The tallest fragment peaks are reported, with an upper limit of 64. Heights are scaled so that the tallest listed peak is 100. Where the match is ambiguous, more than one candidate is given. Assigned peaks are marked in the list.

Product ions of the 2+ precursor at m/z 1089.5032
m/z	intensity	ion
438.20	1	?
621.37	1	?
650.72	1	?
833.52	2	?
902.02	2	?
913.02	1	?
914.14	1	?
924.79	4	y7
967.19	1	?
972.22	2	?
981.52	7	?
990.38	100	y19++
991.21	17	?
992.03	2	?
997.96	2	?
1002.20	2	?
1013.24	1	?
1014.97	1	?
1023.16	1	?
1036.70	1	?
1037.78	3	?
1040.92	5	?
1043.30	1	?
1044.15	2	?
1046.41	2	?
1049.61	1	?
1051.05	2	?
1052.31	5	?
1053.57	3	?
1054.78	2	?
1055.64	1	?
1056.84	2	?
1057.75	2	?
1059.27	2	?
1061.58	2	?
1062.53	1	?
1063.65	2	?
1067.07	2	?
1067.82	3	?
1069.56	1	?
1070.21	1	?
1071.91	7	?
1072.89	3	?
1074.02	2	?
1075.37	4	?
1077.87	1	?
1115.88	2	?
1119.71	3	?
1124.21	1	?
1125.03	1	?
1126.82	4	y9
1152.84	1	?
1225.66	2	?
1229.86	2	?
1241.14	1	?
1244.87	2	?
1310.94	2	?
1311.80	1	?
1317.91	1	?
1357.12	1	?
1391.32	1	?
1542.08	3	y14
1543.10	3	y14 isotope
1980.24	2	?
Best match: AQPGPADGSSALSDTEQYVER (fairly confident)
Calculated monoisotopic mass: 2176.9873 Da
Mass error: +2.1 ppm
Taxon: Selaginella moellendorffii
Stretches of unproven order: A1-Q2, P3-D7, G8-L12, S13-D14, T15-R21

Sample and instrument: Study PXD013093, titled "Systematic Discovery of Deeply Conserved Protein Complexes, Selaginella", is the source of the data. Material from Selaginella moellendorffii was analysed. Recorded for this sample: run type: fraction series; material: green tissue; extract: native protein extract, size exclusion chromatography; fraction: SEC fraction 04. The enzyme used for digestion was trypsin. The measurements were made on Orbitrap Fusion Lumos. Fragment tolerance: 0.5 m/z.